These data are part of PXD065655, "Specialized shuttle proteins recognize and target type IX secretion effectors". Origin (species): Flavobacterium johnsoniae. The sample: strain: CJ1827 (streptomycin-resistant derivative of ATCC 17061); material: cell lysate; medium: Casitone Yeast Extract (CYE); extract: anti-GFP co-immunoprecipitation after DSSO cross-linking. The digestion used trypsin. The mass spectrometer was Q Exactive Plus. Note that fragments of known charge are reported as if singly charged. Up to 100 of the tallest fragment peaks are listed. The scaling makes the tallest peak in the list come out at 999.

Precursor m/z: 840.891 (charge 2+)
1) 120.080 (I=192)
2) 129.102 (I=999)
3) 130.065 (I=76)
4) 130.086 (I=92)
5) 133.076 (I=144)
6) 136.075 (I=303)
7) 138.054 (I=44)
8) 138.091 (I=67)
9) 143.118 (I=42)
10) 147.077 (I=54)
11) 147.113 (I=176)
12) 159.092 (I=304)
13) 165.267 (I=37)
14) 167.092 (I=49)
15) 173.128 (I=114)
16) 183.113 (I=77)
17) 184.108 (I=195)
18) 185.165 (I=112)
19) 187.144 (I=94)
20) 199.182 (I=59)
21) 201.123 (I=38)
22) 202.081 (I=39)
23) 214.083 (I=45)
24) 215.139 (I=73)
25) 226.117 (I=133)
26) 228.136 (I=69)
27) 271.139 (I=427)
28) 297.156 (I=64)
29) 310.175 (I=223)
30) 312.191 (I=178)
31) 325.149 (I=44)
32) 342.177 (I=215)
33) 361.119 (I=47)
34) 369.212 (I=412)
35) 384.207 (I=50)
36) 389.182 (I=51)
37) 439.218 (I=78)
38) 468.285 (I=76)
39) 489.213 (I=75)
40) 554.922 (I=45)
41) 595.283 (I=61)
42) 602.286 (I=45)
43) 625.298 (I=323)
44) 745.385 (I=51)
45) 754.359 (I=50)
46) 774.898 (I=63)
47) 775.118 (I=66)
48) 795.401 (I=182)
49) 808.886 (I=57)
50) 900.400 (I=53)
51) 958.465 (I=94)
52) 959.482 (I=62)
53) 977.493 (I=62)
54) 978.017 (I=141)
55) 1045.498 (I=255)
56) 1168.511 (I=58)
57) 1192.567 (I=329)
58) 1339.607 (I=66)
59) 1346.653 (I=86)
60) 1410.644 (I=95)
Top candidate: [Carbamidomethyl]-VNAM[Oxidation]FSYGIWEYK (more likely than not)
Assignments:
147.113: y1
310.175: y2
439.218: y3
625.298: y4
795.401: y6
958.465: y7
1045.498: y8
1192.567: y9
1339.607: y10
1410.644: y11
271.139: b2
342.177: b3
489.213: b4
130.086: y1-NH3
325.149: b3-NH3
129.102: a1
808.886: parent-CH4SO(2+)
120.080: Imm-F
136.075: Imm-Y
159.092: Imm-W